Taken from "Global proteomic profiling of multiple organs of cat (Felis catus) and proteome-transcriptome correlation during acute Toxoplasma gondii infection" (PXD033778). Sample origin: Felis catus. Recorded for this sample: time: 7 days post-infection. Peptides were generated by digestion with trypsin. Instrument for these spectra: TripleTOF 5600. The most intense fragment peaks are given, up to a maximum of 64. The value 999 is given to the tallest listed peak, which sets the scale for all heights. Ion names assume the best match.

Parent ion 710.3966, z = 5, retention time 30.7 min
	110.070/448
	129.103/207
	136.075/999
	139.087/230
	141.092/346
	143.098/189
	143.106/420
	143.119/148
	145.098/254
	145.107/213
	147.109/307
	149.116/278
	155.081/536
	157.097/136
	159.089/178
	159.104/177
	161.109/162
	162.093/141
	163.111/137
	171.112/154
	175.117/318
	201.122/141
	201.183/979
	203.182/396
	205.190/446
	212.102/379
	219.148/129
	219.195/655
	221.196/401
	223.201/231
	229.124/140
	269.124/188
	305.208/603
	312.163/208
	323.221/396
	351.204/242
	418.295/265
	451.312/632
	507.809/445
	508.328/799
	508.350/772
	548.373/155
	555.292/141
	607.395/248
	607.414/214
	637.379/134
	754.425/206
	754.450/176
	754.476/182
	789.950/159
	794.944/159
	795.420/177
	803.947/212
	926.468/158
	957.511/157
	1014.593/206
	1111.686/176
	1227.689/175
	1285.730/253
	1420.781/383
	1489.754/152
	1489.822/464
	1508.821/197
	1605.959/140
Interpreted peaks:
  136.075 immonium Y
  451.312 y1
  1489.822 b9-18
  507.809 b4(2+)
  1420.781 b8
  212.102 internal GGP
  607.414 y3
  803.947 b10(2+)
  754.425 b9(2+)
  754.476 y4
  1111.686 b5
  794.944 b10-18(2+)
  957.511 b13(2+)
Proposed peptide: (+304.21)-K(+304.21)YGGPPPDSVYSGVQPGIGTEVFVGK(+304.21)
Probability correct: 90%
Calculated monoisotopic mass: 3546.9490 Da | Error: -0.7 ppm | Intensity explained: 24% | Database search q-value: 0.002 | Observed mass: 3546.947 Da